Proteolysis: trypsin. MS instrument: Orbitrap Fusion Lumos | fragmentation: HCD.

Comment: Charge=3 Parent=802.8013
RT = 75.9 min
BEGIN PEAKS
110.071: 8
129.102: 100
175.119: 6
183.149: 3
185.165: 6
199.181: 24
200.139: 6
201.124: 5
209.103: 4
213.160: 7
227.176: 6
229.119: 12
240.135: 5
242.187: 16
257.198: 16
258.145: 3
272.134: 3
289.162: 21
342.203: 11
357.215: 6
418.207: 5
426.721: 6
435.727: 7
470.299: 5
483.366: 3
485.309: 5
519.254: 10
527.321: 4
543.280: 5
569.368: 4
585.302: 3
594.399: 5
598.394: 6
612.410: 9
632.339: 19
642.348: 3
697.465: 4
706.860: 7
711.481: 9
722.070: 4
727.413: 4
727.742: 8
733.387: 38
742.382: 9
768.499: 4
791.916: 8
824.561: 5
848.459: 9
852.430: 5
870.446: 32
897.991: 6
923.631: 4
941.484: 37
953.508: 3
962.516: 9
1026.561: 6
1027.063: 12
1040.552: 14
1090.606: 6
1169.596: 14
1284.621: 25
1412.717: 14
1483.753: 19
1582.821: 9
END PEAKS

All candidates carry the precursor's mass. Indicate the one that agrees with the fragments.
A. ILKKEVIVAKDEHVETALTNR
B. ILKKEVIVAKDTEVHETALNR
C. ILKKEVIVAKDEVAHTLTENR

Result: C, ILKKEVIVAKDEVAHTLTENR.

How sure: high, 99%
What each peak is: immonium H (110.071); y1 (175.119); VI-28 internal (185.165); a2 (199.181); AK internal (200.139); EV-28 internal (201.124); AH internal (209.103); VI internal (213.160); b2 (227.176); EV internal (229.119); KE-18 internal (240.135); b4^2 (242.187); KK internal (257.198); KE internal (258.145); y2-17 (272.134); y2 (289.162); EVI internal (342.203); KEV internal (357.215); y3 (418.207); y7-18^2 (426.721); y7^2 (435.727); KEVI internal (470.299); b4 (483.366); KKEV internal (485.309); y4 (519.254); y10^2 (585.302); b5-18 (594.399); b5 (612.410); y5 (632.339); y12^2 (706.860); b6 (711.481); y19^3 (727.413); y19^3 13C (727.742); y6 (733.387); y13^2 (742.382); y14^2 (791.916); b7 (824.561); y15^2 (848.459); y7-18 (852.430); y7 (870.446); y16^2 (897.991); b8 (923.631); y8 (941.484); y17-18^2 (953.508); y17^2 (962.516); y18^2 (1026.561); y18^2 13C (1027.063); y9 (1040.552); y19^2 (1090.606); y10 (1169.596); y11 (1284.621); y12 (1412.717); y13 (1483.753); y14 (1582.821)